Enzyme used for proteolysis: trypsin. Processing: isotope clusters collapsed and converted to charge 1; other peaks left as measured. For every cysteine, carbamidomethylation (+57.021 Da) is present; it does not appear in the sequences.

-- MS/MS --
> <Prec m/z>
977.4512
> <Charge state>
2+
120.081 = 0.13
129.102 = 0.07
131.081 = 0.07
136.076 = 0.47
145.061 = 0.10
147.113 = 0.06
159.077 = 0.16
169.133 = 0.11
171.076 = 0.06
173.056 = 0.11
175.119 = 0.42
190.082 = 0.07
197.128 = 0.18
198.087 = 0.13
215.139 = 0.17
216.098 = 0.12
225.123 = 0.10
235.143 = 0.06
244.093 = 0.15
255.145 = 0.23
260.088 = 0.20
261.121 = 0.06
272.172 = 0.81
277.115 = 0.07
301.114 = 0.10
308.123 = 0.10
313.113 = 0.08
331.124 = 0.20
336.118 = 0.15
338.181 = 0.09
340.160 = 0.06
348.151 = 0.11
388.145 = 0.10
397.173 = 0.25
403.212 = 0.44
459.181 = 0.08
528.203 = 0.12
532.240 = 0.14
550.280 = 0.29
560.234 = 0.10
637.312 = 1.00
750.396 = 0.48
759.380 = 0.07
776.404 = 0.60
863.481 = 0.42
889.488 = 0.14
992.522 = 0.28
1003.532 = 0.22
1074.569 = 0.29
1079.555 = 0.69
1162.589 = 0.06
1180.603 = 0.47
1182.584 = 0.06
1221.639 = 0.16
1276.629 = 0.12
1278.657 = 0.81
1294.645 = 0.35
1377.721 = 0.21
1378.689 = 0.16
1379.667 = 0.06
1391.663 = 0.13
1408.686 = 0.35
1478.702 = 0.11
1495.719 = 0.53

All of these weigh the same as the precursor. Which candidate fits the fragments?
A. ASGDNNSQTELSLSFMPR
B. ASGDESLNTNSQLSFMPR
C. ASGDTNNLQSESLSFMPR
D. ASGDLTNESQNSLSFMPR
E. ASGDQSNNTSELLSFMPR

E

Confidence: 0.99
Assigned peaks: 120.081: immonium F; 131.081: a2; 145.061: internal SG; 159.077: b2; 173.056: internal GD; 175.119: y1; 198.087: b3-H2O; 216.098: b3; 244.093: internal DQ; 255.145: y2-NH3; 260.088: internal SGD; 272.172: y2; 301.114: internal GDQ; 313.113: b4-H2O; 331.124: b4; 388.145: internal SGDQ; 403.212: y3; 459.181: b5; 528.203: b6-H2O; 550.280: y4; 637.312: y5; 750.396: y6; 863.481: y7; 992.522: y8; 1079.555: y9; 1162.589: y10-H2O; 1180.603: y10; 1276.629: y11-H2O; 1294.645: y11; 1391.663: y12-NH3; 1408.686: y12; 1478.702: y13-NH3; 1495.719: y13